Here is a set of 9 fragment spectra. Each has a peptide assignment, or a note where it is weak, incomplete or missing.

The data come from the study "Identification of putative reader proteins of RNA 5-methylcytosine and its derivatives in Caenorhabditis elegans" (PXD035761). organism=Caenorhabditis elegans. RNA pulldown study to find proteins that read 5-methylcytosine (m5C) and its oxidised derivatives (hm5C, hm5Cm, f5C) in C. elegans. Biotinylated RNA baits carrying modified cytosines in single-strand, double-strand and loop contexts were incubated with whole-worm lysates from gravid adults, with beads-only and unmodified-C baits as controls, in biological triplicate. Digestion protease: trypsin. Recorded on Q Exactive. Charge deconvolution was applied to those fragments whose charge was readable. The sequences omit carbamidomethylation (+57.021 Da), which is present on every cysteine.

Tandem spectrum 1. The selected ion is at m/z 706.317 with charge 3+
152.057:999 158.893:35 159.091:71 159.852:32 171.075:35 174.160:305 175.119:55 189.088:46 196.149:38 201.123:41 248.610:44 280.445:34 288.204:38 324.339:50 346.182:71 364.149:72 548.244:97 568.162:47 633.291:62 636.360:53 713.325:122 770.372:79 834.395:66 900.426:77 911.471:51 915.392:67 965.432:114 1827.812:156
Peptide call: STTCEINFPTRFN[+0.9840]SDGNR
Probability: 55%
Runners-up: STTCEIN[+0.9840]FPTRFNSDGNR (30%); none of these (15%)
The fragments leave the site open.
Taxon: Caenorhabditis elegans
Fragment assignments (top candidate): {"b(2)-H2O": 171.075, "y(1)": 175.119, "b(2)": 189.088, "y(3)": 346.182, "y(5)": 548.244, "y(12)++": 713.325, "y(14)++": 834.395, "y(15)": 1827.812}

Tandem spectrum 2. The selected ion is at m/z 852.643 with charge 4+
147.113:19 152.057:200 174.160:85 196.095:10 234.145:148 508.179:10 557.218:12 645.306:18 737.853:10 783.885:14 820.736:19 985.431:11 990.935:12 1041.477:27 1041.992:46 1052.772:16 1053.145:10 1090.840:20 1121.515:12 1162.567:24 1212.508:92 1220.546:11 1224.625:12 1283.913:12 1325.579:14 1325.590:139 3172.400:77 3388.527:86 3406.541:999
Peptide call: HGDDCSARDVVIPSDSEQNTYDVRDLIDSK at M+1
Probability: 60%
Runners-up: none of these (40%)
Fragment assignments: {"y(1)": 147.113, "y(2)": 234.145, "b(10)++": 557.218, "y(13)++": 783.885, "y(18)++": 1041.477, "b(11)": 1212.508, "b(12)": 1325.590, "precursor": 3406.541}

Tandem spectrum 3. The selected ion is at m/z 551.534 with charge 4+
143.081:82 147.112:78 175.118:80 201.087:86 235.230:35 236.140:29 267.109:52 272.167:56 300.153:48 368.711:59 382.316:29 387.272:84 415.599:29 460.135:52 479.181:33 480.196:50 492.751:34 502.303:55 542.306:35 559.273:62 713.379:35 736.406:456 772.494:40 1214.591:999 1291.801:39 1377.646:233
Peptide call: AAAEVLSALYPDEHPHN[+0.9840]VLR
Probability: 90%
Runners-up: nothing close
PTMs: deamidation on N17
Explained intensity: 82%
Backbone bonds with an ion: 9 of 19
Taxon: Caenorhabditis elegans
Fragment assignments: {"b(2)": 143.081, "y(1)": 175.118, "AE internal": 201.087, "EH internal": 267.109, "AEV internal": 300.153, "y(6)++": 368.711, "y(3)": 387.272, "y(8)-H2O++": 492.751, "y(4)": 502.303, "y(9)++": 559.273, "b(8)": 713.379, "y(6)": 736.406, "y(10)": 1214.591, "y(11)": 1377.646}

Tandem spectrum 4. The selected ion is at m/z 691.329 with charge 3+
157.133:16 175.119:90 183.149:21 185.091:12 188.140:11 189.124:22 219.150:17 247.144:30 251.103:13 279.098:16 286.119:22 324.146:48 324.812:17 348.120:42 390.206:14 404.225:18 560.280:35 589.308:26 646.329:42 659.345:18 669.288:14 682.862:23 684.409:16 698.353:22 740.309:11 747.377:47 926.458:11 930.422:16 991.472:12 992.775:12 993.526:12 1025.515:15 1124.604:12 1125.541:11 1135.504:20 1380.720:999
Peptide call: unknown

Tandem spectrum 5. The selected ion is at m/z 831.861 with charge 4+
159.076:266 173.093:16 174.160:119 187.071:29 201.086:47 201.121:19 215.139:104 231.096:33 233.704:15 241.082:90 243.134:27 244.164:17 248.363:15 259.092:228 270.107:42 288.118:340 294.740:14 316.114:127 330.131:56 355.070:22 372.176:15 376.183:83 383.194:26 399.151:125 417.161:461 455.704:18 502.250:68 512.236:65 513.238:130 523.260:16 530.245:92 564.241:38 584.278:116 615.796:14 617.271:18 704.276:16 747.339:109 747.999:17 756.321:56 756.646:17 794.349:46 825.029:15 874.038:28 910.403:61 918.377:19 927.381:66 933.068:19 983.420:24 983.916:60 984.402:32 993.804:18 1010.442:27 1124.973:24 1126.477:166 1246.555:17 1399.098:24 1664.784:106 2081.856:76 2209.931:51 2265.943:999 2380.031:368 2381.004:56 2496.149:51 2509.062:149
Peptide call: TGEEISAEELGGADLHCGESGVTDYYAHNDK
Probability: 90%
Runners-up: nothing close
PTMs: only the fixed ones
Explained intensity: 72%
Backbone bonds with an ion: 13 of 30
Taxon: Caenorhabditis elegans
Fragment assignments: {"b(2)": 159.076, "AE-CO internal": 173.093, "GE internal": 187.071, "AE internal": 201.086, "IS internal": 201.121, "EI-CO internal": 215.139, "EE-CO internal": 231.096, "EE-H2O internal": 241.082, "EI internal": 243.134, "EE internal": 259.092, "b(3)-H2O": 270.107, "b(3)": 288.118, "GEE internal": 316.114, "AEE internal": 330.131, "EEI internal": 372.176, "y(3)": 376.183, "b(4)-H2O": 399.151, "b(4)": 417.161, "y(7)++": 455.704, "a(5)": 502.250, "b(5)-H2O": 512.236, "y(4)": 513.238, "b(5)": 530.245, "y(5)": 584.278, "b(6)": 617.271, "y(6)": 747.339, "y(7)": 910.403, "y(17)++": 983.420, "y(9)": 1126.477, "b(21)-H2O": 2081.856, "y(21)": 2265.943}

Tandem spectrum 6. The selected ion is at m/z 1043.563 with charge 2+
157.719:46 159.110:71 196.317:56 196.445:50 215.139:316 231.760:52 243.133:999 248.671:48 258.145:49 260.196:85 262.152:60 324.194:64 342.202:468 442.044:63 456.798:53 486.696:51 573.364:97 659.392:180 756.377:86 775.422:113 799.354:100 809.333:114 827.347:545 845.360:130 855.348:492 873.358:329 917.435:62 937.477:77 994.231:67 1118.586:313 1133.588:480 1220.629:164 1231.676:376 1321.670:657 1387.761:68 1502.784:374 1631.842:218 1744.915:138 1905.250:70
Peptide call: ELVLEN[+0.9840]GVLTEISDAEILK
Probability: 99%
Runners-up: nothing close
PTMs: deamidation on N6
Explained intensity: 48%
Backbone bonds with an ion: 11 of 18
Taxon: Caenorhabditis elegans
Fragment assignments: {"a(2)": 215.139, "b(2)": 243.133, "y(2)": 260.196, "b(3)-H2O": 324.194, "b(3)": 342.202, "y(5)": 573.364, "b(7)": 756.377, "y(7)": 775.422, "y(10)": 1118.586, "y(11)": 1231.676, "y(13)": 1387.761, "y(14)": 1502.784, "y(15)": 1631.842, "y(16)": 1744.915}

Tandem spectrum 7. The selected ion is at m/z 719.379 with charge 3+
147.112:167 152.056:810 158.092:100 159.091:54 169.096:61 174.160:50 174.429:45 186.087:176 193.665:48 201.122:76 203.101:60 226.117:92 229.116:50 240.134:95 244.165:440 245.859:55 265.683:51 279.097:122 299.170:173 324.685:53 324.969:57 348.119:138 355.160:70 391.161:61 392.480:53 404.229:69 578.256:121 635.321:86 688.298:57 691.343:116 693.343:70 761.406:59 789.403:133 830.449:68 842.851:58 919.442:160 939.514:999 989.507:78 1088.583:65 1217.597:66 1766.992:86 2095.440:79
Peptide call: NALPDHVQ[+0.9840]IVEPQEEVLPK
Probability: 85%
Runners-up: none of these (15%)
PTMs: deamidation on Q8
Explained intensity: 50%
Backbone bonds with an ion: 7 of 18
Taxon: Caenorhabditis elegans
Fragment assignments: {"y(1)": 147.112, "a(2)": 158.092, "b(2)": 186.087, "VQ[+0.9840]-CO internal": 201.122, "PQ internal": 226.117, "VQ[+0.9840] internal": 229.116, "y(2)": 244.165, "b(3)": 299.170, "EPQ internal": 355.160, "PDHVQ[+0.9840] internal": 578.256, "PDHVQ[+0.9840]I internal": 691.343, "y(8)": 939.514, "b(9)": 989.507, "b(10)": 1088.583, "b(11)": 1217.597}

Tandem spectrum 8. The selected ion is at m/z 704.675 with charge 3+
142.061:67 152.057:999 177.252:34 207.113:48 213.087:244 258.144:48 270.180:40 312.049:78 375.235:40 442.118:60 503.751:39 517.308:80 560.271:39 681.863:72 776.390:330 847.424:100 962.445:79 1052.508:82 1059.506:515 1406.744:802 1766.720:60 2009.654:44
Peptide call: KLGSYCLTEPDAGSDAASIR at M+1
Probability: 90%
Runners-up: nothing close
PTMs: only the fixed ones
Explained intensity: 33%
Backbone bonds with an ion: 6 of 19
Taxon: Caenorhabditis elegans
Fragment assignments: {"LGS internal": 258.144, "y(3)": 375.235, "y(5)": 517.308, "y(8)": 776.390, "y(9)": 847.424, "y(10)": 962.445, "b(9)": 1052.508, "y(11)": 1059.506}

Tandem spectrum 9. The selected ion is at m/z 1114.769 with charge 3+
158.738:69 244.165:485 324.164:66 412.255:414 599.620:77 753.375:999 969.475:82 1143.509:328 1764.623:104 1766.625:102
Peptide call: AADSPESSSDQSDDSDDASENSSSSEPDEPAPK at M+2
Probability: 60%
Runners-up: none of these (40%)
Fragment assignments: {"y(2)": 244.165, "y(4)": 412.255, "y(7)": 753.375, "y(11)": 1143.509}